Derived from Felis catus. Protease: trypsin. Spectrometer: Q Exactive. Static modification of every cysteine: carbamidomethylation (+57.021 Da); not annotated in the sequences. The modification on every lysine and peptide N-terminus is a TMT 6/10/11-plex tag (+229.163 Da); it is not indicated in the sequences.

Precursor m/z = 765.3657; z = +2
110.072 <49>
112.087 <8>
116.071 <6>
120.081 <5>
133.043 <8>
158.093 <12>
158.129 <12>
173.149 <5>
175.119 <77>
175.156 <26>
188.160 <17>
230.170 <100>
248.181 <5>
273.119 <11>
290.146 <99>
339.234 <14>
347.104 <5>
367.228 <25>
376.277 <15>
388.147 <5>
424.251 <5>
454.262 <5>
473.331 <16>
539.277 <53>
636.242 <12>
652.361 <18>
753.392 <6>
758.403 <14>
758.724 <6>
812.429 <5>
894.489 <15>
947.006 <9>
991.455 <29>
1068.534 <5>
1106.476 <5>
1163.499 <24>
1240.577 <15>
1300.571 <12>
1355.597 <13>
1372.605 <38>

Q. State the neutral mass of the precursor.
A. The calculation (m/z − 1.00728) × 2 returns 1528.717 Da.

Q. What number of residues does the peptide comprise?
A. It contains 11 residues.

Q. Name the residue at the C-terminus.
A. Arginine, R.

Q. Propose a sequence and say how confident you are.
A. HGDLLECADDR [very strong]

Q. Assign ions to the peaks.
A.
y1 175.119
y2 290.146
y5 636.242
y8 991.455
y9 1106.476
y10 1163.499
b1 367.228
b2 424.251
b3 539.277
b4 652.361
b6 894.489
b9 1240.577
b10 1355.597
y1-NH3 158.093
y2-NH3 273.119
y3-NH3 388.147
a1 339.234
internal-CAD 347.104
immonium H 110.072
immonium R-NH3 112.087
immonium C(cam) 133.043
intact tag 230.170

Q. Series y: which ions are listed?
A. y1, y2, y5, y8, y9 and y10.

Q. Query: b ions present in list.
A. b1, b2, b3, b4, b6, b9 and b10.

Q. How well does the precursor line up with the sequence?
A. The deviation from the calculated m/z of 765.3644 is +1.7 ppm.

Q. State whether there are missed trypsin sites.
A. Missed cleavages: none.